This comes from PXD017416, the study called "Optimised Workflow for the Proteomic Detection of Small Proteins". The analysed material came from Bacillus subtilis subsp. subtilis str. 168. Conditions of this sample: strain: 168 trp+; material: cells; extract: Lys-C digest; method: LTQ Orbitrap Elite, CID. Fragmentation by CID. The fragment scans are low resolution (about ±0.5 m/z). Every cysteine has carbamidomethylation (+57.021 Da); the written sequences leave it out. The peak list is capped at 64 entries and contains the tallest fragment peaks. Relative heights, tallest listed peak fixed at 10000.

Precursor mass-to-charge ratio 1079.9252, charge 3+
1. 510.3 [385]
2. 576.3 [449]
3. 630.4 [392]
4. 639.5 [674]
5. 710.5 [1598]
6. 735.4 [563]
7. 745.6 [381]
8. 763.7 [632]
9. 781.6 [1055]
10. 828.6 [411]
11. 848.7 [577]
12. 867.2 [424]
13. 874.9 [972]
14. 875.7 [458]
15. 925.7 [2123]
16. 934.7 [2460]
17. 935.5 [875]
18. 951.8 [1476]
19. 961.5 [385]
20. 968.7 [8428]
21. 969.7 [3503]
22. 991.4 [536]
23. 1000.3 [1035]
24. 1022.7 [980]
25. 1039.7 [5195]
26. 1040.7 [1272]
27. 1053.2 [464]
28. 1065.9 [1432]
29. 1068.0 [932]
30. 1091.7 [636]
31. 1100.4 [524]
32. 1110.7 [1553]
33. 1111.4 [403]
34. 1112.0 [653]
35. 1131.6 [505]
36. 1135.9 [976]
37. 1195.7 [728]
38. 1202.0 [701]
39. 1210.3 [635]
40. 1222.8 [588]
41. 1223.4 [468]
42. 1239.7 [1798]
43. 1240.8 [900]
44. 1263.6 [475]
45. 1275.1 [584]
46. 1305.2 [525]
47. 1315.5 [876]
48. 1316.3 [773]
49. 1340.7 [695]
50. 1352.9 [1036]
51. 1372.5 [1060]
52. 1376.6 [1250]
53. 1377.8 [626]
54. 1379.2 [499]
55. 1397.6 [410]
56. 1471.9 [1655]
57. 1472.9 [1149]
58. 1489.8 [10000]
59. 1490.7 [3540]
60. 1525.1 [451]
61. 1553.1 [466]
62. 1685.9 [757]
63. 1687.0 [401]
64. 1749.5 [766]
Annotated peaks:
630.4 → b6
874.9 → y16(2+)
934.7 → b18-H2O(2+)
968.7 → y8
969.7 → y8 M+1
1000.3 → b19(2+)
1022.7 → y9-NH3
1039.7 → y9
1040.7 → y9 M+1
1100.4 → b21(2+)
1110.7 → y10
1131.6 → b11-NH3
1135.9 → b22(2+)
1195.7 → y22(2+)
1239.7 → y11
1240.8 → y11 M+1
1263.6 → b12
1352.9 → y12
1376.6 → b13
1471.9 → b14-H2O
1472.9 → b14-H2O M+1
1489.8 → b14
1490.7 → b14 M+1
1685.9 → b16
1687.0 → b16 M+1
Best hit: IGMTQVFAENGDLIPVTVIEAAPNVVLQK(carb)K
Confidence in the match: possible, 40%